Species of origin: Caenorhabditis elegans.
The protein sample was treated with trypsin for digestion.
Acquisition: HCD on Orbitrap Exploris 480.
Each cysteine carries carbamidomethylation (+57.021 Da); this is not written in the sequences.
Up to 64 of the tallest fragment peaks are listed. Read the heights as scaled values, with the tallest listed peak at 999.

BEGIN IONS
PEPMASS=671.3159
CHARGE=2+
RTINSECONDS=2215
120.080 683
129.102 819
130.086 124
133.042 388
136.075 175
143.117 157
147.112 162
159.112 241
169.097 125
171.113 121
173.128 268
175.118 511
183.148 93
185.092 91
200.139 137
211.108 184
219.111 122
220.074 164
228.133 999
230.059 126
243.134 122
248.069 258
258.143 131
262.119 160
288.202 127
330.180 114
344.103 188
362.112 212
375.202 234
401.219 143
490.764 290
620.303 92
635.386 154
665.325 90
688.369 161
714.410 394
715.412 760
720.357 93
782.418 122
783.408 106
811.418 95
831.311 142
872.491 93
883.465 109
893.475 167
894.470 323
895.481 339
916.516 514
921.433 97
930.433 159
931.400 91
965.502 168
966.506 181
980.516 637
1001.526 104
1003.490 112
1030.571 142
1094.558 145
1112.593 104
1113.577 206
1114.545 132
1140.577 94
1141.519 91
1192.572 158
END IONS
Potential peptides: {"CSNPTM(+15.99)SFIIR": "confident, 99%"}
Elemental formula: C56H92N16O18S2
Calculated monoisotopic mass: 1340.6217 Da
Precursor error: -3.3 ppm
Explained intensity: 33%
Backbone bonds with an ion: 7 of 10
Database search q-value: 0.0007
Neutral mass: 1340.617 Da
Order not fixed by the main ion series: C1-S2, S7-I9
Fragment ions:
mz,ion
120.080,imm F
133.042,a1
175.118,y1
220.074,a2
230.059,b2-H2O
248.069,b2
288.202,y2
344.103,b3-H2O
362.112,b3
490.764,y8++
635.386,y5
782.418,y6
883.465,y7
916.516,y8-CH4SO
980.516,y8
1094.558,y9